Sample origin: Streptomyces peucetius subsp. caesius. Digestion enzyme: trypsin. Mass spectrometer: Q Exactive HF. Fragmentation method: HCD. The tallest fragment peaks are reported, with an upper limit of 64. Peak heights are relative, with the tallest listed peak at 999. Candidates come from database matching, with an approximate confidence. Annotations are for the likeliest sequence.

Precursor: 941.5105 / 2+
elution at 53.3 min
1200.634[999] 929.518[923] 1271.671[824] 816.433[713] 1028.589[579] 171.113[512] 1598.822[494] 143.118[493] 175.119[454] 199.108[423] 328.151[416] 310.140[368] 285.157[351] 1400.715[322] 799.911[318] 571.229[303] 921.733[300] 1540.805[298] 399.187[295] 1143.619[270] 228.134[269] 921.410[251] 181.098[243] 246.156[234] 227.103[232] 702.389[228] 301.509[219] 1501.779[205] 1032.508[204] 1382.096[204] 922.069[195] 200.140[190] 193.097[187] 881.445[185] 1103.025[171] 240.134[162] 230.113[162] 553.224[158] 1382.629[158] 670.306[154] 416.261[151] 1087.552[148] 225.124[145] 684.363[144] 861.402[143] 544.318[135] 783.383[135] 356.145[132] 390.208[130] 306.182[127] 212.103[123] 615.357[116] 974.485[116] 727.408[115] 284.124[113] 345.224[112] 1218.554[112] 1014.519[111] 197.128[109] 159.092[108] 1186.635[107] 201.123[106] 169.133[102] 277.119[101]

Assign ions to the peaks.
y1 +R: 175.119
y2 +A: 246.156
y3 +V: 345.224
y4 +A: 416.261
y5 +Q: 544.318
y6 +A: 615.357
y7 +S: 702.389
y8 +N: 816.433
y9 +I: 929.518
y10 +V: 1028.589
y11 +D: 1143.619
y12 +G: 1200.634
y13 +A: 1271.671
y14 +E: 1400.715
y16 +PT: 1598.822
y16++: 799.911
b2 +LG: 171.113
a2: 143.118
internal-PT-H2O: 181.098
internal-PT: 199.108
internal-IN-CO: 200.140
internal-IN: 228.134
internal-PTE-H2O: 310.140
internal-PTE: 328.151
internal-PTEA: 399.187

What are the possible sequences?
LGIPTEAGDVINSAQAVAR
Conf.: 99%
Other candidates: nothing close

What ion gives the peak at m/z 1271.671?
Peak m/z 1271.671 -> y13: the last 13 residues (AGDVINSAQAVAR), charge 1+.

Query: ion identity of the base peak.
m/z 1200.634 is y12: the last 12 residues (GDVINSAQAVAR), charge 1+.